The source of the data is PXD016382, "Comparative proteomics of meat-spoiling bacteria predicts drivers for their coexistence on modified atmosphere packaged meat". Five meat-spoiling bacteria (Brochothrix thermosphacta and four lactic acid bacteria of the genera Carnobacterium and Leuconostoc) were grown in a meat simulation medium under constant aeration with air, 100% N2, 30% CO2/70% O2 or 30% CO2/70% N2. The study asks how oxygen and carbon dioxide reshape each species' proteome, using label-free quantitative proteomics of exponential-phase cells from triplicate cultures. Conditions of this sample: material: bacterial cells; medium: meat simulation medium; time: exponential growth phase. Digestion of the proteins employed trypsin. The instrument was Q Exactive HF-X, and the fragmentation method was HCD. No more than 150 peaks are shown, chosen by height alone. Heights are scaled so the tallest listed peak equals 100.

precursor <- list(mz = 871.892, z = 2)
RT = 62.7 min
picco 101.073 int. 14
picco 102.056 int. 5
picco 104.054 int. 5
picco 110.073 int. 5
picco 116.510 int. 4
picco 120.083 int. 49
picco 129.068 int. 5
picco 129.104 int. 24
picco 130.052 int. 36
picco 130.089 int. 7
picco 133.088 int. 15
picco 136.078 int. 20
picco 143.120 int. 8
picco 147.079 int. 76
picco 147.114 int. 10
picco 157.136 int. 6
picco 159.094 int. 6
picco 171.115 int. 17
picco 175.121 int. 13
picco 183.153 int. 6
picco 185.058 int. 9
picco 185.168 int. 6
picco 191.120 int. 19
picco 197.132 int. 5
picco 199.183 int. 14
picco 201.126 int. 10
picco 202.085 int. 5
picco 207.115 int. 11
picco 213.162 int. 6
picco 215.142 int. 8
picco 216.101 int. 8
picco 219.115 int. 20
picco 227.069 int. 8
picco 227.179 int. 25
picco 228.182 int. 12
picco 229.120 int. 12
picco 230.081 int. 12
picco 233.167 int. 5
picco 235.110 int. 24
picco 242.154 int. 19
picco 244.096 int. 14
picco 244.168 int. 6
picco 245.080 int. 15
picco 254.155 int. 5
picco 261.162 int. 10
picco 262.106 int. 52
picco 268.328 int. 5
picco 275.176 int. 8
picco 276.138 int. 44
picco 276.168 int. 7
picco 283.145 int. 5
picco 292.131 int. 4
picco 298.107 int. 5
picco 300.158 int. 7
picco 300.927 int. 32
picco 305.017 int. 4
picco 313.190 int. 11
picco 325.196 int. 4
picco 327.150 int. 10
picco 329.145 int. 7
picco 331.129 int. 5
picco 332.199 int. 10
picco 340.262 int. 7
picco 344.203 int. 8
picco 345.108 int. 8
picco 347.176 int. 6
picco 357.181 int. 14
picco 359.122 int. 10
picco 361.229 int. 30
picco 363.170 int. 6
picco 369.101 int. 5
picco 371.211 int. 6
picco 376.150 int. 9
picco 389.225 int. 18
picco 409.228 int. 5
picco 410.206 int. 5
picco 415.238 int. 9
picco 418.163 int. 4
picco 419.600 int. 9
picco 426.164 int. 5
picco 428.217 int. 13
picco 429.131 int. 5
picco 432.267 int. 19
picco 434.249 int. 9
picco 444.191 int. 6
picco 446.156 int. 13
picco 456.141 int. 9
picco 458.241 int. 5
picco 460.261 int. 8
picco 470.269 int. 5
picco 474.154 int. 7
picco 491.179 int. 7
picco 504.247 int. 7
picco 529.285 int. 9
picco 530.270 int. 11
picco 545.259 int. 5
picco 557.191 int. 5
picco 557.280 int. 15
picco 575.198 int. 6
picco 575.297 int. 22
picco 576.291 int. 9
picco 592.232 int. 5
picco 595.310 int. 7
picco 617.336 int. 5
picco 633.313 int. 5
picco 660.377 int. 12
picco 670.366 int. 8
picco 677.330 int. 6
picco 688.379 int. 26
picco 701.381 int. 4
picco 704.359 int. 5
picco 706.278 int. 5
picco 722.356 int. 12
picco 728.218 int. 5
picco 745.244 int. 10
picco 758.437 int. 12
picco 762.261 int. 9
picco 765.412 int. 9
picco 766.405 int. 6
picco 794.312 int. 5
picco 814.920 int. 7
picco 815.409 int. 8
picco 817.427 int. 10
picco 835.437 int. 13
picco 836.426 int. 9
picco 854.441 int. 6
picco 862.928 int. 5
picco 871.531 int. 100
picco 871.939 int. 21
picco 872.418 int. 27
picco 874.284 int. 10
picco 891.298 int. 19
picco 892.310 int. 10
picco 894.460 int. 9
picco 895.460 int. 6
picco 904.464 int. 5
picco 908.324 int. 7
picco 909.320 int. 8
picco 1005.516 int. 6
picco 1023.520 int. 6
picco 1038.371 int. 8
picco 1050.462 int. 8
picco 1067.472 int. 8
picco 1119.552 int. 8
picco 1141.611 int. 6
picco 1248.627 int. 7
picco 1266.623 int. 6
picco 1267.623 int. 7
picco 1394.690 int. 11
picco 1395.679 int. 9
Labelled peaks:
  147.079 y1
  262.106 y2
  376.150 y3
  491.179 y4
  592.232 y5
  706.278 y6
  908.324 y8
  219.115 b2
  276.138 b3
  389.225 b4
  460.261 b5
  575.297 b6
  688.379 b7
  835.437 b8
  129.068 y1-18
  130.052 y1-17
  244.096 y2-18
  245.080 y2-17
  359.122 y3-17
  474.154 y4-17
  575.198 y5-17
  891.298 y8-17
  1038.371 y9-17
  371.211 b4-18
  557.280 b6-18
  670.366 b7-18
  817.427 b8-18
  904.464 b9-18
  191.120 a2
  361.229 a4
  432.267 a5
  660.377 a7
  242.154 int AGL
  300.158 int LAD
  313.190 int AGLA
  331.129 int DNT
  345.108 int DND
  357.181 int GLAD
  418.163 int SDNT
  446.156 int DNTD
  101.073 immonium Q
  120.083 immonium F
ID: FAGLADLFSDNTDNDQ
Assignment confidence: 0.99
Mods: none
Chemical formula: C74H107N19O30
Explained intensity: 41%
Species: Carnobacterium maltaromaticum
Precursor neutral mass: 1741.769 Da